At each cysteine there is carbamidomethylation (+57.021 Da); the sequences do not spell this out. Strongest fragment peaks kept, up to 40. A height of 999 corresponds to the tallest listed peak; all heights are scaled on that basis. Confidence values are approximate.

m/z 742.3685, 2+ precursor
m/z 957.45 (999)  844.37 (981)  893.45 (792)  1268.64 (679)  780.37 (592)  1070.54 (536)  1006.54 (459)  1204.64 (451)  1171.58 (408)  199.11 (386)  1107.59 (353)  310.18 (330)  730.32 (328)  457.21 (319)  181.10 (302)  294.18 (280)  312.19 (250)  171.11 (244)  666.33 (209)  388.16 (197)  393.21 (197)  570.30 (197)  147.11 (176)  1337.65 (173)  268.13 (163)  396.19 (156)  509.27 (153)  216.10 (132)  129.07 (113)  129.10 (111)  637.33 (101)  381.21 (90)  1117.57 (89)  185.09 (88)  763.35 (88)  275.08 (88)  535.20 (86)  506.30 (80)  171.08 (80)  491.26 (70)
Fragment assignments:
y1 147.11
y2 310.18
y3 457.21
y4 570.30
y5 730.32
y6 844.37
y7 957.45
y8 1070.54
y9 1171.58
y10 1268.64
b2 129.07
b3 216.10
y1-H2O 129.10
y3-CH4SO 393.21
y4-CH4SO 506.30
y5-CH4SO 666.33
y6-CH4SO 780.37
y7-CH4SO 893.45
y8-CH4SO 1006.54
y9-CH4SO 1107.59
y10-CH4SO 1204.64
y11-H2O 1337.65
b5-H2O 396.19
b6-H2O 509.27
int PT-CO 171.11
int PT-H2O 181.10
int SP 185.09
int PT 199.11
int NC 275.08
int PTL-H2O 294.18
int PTL 312.19
int LNC 388.16
int NCLM[Oxidation] 535.20
Peptide: AGSPTLLNCLM[Oxidation]YK
Reliability: 99%
Calculated monoisotopic mass: 1482.7211 Da
Residues whose order the peaks leave open: A1-G2

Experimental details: The protease here was trypsin. For these measurements the instrument was Orbitrap Fusion Lumos.